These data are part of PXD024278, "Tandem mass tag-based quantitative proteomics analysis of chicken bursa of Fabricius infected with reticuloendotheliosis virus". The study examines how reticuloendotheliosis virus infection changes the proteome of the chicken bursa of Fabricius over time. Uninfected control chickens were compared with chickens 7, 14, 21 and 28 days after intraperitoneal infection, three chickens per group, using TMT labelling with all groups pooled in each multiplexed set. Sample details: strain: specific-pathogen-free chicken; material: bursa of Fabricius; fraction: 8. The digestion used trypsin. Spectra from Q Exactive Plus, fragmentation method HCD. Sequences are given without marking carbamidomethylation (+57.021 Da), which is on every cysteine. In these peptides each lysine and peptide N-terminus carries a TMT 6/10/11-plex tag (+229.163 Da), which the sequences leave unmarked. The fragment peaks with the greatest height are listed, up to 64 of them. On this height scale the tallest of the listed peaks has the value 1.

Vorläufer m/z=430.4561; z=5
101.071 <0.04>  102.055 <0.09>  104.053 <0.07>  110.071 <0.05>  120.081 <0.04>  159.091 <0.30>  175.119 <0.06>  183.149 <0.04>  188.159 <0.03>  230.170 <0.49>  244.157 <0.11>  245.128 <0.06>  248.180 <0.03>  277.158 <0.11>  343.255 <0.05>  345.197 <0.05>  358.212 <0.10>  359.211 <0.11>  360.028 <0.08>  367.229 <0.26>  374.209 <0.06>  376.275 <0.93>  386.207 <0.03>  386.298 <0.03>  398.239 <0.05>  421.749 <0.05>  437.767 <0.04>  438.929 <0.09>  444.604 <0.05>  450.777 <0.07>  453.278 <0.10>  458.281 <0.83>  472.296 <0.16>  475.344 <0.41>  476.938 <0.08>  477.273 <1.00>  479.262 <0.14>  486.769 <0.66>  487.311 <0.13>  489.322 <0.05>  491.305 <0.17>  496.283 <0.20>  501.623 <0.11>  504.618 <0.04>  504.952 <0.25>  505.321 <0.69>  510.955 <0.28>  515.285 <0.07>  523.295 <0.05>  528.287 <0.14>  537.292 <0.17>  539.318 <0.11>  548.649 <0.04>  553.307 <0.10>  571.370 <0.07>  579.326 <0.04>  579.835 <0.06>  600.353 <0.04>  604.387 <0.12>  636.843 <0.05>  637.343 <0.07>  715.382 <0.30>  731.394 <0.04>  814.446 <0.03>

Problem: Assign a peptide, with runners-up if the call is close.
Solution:
* LDLRDDKDTIEK: very high

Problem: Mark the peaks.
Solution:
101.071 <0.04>[n/a]  102.055 <0.09>[imm E]  104.053 <0.07>[n/a]  110.071 <0.05>[n/a]  120.081 <0.04>[n/a]  159.091 <0.30>[n/a]  175.119 <0.06>[n/a]  183.149 <0.04>[n/a]  188.159 <0.03>[n/a]  230.170 <0.49>[intact tag]  244.157 <0.11>[y2-H2O 2+]  245.128 <0.06>[n/a]  248.180 <0.03>[n/a]  277.158 <0.11>[n/a]  343.255 <0.05>[b1]  345.197 <0.05>[n/a]  358.212 <0.10>[n/a]  359.211 <0.11>[n/a]  360.028 <0.08>[n/a]  367.229 <0.26>[n/a]  374.209 <0.06>[n/a]  376.275 <0.93>[y1]  386.207 <0.03>[n/a]  386.298 <0.03>[n/a]  398.239 <0.05>[n/a]  421.749 <0.05>[b5 2+]  437.767 <0.04>[n/a]  438.929 <0.09>[b7 3+]  444.604 <0.05>[n/a]  450.777 <0.07>[n/a]  453.278 <0.10>[n/a]  458.281 <0.83>[b2]  472.296 <0.16>[n/a]  475.344 <0.41>[n/a]  476.938 <0.08>[n/a]  477.273 <1.00>[b8 3+]  479.262 <0.14>[b6 2+]  486.769 <0.66>[n/a]  487.311 <0.13>[y2-H2O]  489.322 <0.05>[n/a]  491.305 <0.17>[n/a]  496.283 <0.20>[n/a]  501.623 <0.11>[n/a]  504.618 <0.04>[n/a]  504.952 <0.25>[n/a]  505.321 <0.69>[y2]  510.955 <0.28>[b9 3+]  515.285 <0.07>[n/a]  523.295 <0.05>[n/a]  528.287 <0.14>[n/a]  537.292 <0.17>[n/a]  539.318 <0.11>[n/a]  548.649 <0.04>[b10 3+]  553.307 <0.10>[n/a]  571.370 <0.07>[b3]  579.326 <0.04>[n/a]  579.835 <0.06>[n/a]  600.353 <0.04>[n/a]  604.387 <0.12>[n/a]  636.843 <0.05>[n/a]  637.343 <0.07>[n/a]  715.382 <0.30>[n/a]  731.394 <0.04>[n/a]  814.446 <0.03>[n/a]

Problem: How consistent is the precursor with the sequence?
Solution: Since the calculated m/z is 430.4554, the error works out to +1.6 ppm.

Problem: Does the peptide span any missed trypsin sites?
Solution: The count is 2, after R4 and K7.

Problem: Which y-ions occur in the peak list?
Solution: y1 and y2.

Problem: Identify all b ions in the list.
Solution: b1, b2, b3, b5, b6, b7, b8, b9 and b10.